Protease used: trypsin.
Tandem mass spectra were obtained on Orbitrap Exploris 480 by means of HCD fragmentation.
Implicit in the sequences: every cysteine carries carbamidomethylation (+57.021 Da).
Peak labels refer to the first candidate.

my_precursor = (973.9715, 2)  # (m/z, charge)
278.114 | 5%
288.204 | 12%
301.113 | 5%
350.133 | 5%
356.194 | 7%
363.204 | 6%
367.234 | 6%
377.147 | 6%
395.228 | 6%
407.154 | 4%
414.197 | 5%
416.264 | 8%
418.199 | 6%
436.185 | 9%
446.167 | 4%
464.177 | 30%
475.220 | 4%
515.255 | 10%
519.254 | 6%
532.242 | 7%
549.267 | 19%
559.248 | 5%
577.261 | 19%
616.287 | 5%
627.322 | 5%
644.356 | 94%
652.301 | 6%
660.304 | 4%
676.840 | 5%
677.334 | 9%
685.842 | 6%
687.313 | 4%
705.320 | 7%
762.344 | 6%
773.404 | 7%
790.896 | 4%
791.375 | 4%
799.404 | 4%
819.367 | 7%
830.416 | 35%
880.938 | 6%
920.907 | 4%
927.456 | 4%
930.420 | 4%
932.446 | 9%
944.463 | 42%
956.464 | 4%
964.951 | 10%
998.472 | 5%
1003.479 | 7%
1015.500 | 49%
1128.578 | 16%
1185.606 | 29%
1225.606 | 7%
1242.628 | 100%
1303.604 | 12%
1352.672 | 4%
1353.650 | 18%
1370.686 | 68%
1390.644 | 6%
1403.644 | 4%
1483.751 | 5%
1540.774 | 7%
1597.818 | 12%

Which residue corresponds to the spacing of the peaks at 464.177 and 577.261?
The gap equals 113.084 and corresponds to leucine or isoleucine (L/I), which has a residue mass of 113.084.

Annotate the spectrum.
278.114 int(YGG); 288.204 y_2; 301.113 int(NGE); 350.133 b_3; 356.194 int(GGIQ); 407.154 b_4; 416.264 y_3; 436.185 a_5; 446.167 b_5-H2O; 464.177 b_5; 549.267 a_6; 559.248 b_6-H2O; 577.261 b_6; 627.322 y_5-NH3; 644.356 y_5; 676.840 y_13-H2O++; 677.334 y_13-NH3++; 685.842 y_13++; 687.313 b_7-H2O; 705.320 b_7; 762.344 b_8; 773.404 y_6; 790.896 y_16-NH3++; 799.404 y_16++; 819.367 b_9; 830.416 y_7; 880.938 y_17++; 932.446 b_10; 944.463 y_8; 964.951 p-H2O++; 998.472 y_9-NH3; 1003.479 b_11; 1015.500 y_9; 1128.578 y_10; 1185.606 y_11; 1225.606 y_12-NH3; 1242.628 y_12; 1303.604 b_14; 1352.672 y_13-H2O; 1353.650 y_13-NH3; 1370.686 y_13; 1483.751 y_14; 1540.774 y_15; 1597.818 y_16

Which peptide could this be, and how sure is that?
1. DAYGGIQGGLANGEPMQIR 0.99

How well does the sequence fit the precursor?
Compared with the calculated m/z (973.9731), the error amounts to -1.6 ppm.